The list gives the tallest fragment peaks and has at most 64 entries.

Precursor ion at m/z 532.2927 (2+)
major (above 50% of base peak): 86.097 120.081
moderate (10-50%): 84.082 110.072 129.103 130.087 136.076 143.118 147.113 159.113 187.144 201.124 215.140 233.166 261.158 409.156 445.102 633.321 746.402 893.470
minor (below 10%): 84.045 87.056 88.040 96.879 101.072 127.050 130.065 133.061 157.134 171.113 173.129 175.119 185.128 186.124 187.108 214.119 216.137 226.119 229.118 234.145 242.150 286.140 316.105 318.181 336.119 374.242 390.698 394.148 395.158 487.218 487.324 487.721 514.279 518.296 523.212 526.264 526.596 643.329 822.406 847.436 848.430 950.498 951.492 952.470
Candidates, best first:
1) GLFIDQSGVK [0.99]
Modifications: none
Chemical formula: C48H78N12O15
Error: -0.1 ppm
Intensity explained: 51%
Backbone bonds with an ion: 5 of 9
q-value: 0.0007
From protein: DNA polymerase epsilon subunit B (DPB2, P24482)
Protein positions: 76-85
Taxon: Saccharomyces cerevisiae
Neutral mass: 1062.571 Da
Residues the ladder does not order: G1-L2, Q6-V9
What each peak is: 84.045 Imm-Q-NH3; 84.082 Imm-K-NH3; 86.097 Imm-L/I; 88.040 Imm-D; 101.072 Imm-Q; 120.081 Imm-F; 129.103 y1-H2O; 130.087 y1-NH3; 143.118 a2; 147.113 y1; 171.113 b2; 318.181 b3; 374.242 internal LFI; 518.296 y5; 633.321 y6; 746.402 y7; 893.470 y8

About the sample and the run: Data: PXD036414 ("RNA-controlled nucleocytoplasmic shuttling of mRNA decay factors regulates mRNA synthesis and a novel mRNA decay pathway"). Sample organism: Saccharomyces cerevisiae. Sample details: treatment: anti-FLAG pull-down (bait Xrn1-FLAG); extract: SDS-PAGE in-gel tryptic digest. Cleavage enzyme: trypsin. The fragmentation method was HCD, and the measurements were made on Q Exactive.